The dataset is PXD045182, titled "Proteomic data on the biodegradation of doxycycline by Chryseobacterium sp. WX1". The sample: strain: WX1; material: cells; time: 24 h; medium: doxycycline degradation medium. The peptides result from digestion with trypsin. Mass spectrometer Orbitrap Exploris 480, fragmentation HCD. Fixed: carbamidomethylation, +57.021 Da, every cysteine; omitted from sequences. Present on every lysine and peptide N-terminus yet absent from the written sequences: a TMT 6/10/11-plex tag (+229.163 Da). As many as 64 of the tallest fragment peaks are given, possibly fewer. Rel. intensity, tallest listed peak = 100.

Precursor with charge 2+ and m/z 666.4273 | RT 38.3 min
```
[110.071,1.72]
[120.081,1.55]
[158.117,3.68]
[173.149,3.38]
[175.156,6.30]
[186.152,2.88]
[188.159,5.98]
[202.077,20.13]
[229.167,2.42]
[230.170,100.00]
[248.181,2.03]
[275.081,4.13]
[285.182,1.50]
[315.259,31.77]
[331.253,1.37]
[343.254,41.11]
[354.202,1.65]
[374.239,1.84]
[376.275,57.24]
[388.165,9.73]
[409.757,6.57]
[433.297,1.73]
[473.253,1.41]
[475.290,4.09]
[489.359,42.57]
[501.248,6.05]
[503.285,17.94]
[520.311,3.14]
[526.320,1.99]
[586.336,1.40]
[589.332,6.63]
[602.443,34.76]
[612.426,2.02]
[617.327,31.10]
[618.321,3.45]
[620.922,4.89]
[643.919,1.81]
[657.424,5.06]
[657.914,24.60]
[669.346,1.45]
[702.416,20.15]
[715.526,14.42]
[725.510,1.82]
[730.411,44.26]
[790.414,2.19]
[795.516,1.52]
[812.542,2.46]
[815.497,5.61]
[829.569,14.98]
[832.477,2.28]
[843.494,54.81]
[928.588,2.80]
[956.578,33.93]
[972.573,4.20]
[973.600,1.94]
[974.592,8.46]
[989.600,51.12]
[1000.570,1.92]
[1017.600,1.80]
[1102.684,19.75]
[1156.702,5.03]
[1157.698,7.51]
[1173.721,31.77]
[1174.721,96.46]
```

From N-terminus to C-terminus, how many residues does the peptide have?
Number of residues: 7.

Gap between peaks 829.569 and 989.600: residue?
The gap amounts to 160.031; the matching residue is cysteine (C) with carbamidomethylation at residue mass 160.031.

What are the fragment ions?
376.275 y_1, 489.359 y_2, 602.443 y_3, 715.526 y_4, 829.569 y_5, 989.600 y_6, 343.254 b_1, 503.285 b_2, 617.327 b_3, 730.411 b_4, 843.494 b_5, 956.578 b_6, 812.542 y_5-NH3, 972.573 y_6-NH3, 315.259 a_1, 475.290 a_2, 589.332 a_3, 702.416 a_4, 815.497 a_5, 928.588 a_6, 657.424 parent-H2O(2+), 657.914 parent-NH3(2+), 275.081 int. CN, 388.165 int. CNL, 501.248 int. CNLL, 230.170 intact tag

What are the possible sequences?
ICNLLLK - 0.99

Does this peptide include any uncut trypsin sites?
None.

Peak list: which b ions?
b1, b2, b3, b4, b5 and b6.

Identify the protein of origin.
Uncharacterized protein (EG352_19380, A0AAD0YZH6, Chryseobacterium indologenes), residues 891 to 897 (not unique: other genes encoding it, 2).